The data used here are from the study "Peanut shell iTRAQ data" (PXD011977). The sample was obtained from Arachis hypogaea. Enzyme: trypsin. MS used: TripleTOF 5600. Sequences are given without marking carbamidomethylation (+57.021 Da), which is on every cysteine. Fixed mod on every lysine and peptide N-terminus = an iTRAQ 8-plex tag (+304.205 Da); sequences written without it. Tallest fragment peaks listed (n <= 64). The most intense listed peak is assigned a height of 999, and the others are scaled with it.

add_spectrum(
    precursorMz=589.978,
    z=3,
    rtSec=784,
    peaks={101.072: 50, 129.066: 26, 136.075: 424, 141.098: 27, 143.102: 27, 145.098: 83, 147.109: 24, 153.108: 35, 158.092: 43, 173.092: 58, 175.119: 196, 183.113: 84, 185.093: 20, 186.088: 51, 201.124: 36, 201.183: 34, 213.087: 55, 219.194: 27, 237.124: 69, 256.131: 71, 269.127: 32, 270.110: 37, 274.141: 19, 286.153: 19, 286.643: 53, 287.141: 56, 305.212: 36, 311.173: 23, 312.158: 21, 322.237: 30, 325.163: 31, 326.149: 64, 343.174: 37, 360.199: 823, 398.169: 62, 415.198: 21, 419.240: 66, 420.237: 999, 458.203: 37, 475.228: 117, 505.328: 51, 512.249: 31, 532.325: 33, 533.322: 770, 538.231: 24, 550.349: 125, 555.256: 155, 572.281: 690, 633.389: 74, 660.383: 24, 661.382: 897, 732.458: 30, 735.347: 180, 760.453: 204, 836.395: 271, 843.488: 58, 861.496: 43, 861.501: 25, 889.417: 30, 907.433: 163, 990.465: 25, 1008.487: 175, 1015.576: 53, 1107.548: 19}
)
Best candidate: N(deam)LQVTATYPDGQR
ID confidence: 99%
Formula: C69[13C]7H122N21[15N]O26
Cleavages seen: 11 of 12
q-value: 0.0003
Residues the ladder does not order: G11-Q12
Fragment assignments: 101.072 = Q immonium | 136.075 = Y immonium | 145.098 = internal TA-CO | 158.092 = y1-NH3 | 173.092 = internal TA | 175.119 = y1 | 183.113 = internal VT-H2O | 185.093 = internal PD-CO | 186.088 = internal GQ | 201.124 = internal VT | 213.087 = internal PD | 256.131 = internal TAT-H2O | 270.110 = internal PDG | 274.141 = internal TAT | 286.153 = y2-NH3 | 286.643 = y5²⁺ | 305.212 = tag ion | 343.174 = y3-NH3 | 360.199 = y3 | 398.169 = internal PDGQ | 420.237 = b1 | 458.203 = y4-NH3 | 475.228 = y4 | 505.328 = a2 | 533.322 = b2 | 555.256 = y5-NH3 | 572.281 = y5 | 633.389 = a3 | 661.382 = b3 | 732.458 = a4 | 735.347 = y6 | 760.453 = b4 | 836.395 = y7 | 843.488 = b5-H2O | 861.496 = b5 | 889.417 = y8-H2O | 907.433 = y8 | 990.465 = y9-H2O | 1008.487 = y9 | 1015.576 = b7-H2O | 1107.548 = y10